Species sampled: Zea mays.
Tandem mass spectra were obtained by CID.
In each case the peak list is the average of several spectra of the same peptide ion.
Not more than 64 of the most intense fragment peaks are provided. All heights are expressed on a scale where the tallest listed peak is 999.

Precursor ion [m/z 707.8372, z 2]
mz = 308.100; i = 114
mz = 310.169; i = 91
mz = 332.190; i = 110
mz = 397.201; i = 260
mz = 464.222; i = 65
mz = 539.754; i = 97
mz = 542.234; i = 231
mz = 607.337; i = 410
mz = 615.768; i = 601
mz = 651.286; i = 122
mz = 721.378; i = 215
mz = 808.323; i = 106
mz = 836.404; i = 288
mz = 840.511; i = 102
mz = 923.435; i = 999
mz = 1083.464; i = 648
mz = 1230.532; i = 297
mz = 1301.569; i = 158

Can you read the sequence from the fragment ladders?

From precursor m/z 707.8372 and charge 2+, the neutral mass comes to 1413.660 Da.

We read the y series from the C-terminus, starting from water plus a proton (19.018):
y2 310.169: +291.151 = a gap consistent with K + Y
y3 397.201: +87.032 = S
y5 607.337: +210.136 = a gap consistent with L/I + P
y6 721.378: +114.041 = N
y7 836.404: +115.026 = D
y8 923.435: +87.031 = S
y(n) 1083.464: +160.029 = a gap consistent with C + G
y(n) 1230.532: +147.068 = F
y(n) 1301.569: +71.037 = A
What remains between the final y ion and the whole peptide (MH+)? 113.10 = L/I

From a start of one proton (1.007), the b ions read from the N-terminal end:
b(n) 332.190: +331.183 = residues left unassigned
b(n) 808.323: +476.133 = residues left unassigned

These steps get as far as LAF(160.029 Da)SDN(210.136 Da)S(291.151 Da), leaving the gaps open. Any L could be I.

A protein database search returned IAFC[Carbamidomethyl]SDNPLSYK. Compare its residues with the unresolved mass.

Gap 160.029 -> C[Carbamidomethyl] (160.031)
Gap 210.136 -> PL (210.137)
Gap 291.151 -> YK (291.158)
Whole peptide: calculated 1413.660 Da, measured 1413.660.

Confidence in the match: high, 99%
Interpreted peaks:
308.10 → internal-FC[Carbamidomethyl]
310.17 → y2
332.19 → b3
397.20 → y3
542.23 → y9(2+)
607.34 → y5
615.77 → y10(2+)
651.29 → y11(2+)
721.38 → y6
808.32 → b7
836.40 → y7
923.44 → y8
1083.46 → y9
1230.53 → y10
1301.57 → y11